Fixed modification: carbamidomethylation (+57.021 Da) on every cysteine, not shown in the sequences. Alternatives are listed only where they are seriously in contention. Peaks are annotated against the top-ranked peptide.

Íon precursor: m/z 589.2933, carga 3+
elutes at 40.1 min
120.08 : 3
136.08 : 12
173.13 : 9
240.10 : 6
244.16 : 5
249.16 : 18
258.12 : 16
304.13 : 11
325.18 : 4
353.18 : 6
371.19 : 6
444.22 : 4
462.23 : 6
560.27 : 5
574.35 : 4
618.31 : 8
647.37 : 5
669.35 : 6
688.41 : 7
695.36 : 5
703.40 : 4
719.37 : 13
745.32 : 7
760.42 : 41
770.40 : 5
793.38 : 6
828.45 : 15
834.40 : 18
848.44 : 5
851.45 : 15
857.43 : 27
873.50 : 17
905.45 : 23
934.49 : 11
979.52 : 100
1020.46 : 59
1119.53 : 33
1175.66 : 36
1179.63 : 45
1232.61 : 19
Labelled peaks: 136.08 (Imm-Y), 249.16 (a2), 353.18 (int IEQ-H2O), 371.19 (int IEQ), 444.22 (y3-H2O), 462.23 (y3), 560.27 (y9²⁺), 719.37 (y5), 793.38 (y13-NH3²⁺), 834.40 (y6), 905.45 (y7), 1020.46 (y8), 1119.53 (y9), 1232.61 (y10)
Peptide matches:
- YIEQLVDADEKWEK	near certain, 99%
Explained intensity: 35%; From protein: acetyl-CoA carboxytransferase (CHLRE_12g519100v5, A8J646); Protein positions: 422-435; Organism: Chlamydomonas reinhardtii; Order taken from the database: Y1-Q4, E10-K11, W12-K14

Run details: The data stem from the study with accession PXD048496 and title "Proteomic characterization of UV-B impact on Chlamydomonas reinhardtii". The sample originates from Chlamydomonas reinhardtii. Conditions of this sample: material: cells, membrane-enriched pellet; treatment: UV-B; time: 16 h; medium: High Salt Medium. Enzyme: trypsin. MS instrument: Q Exactive HF.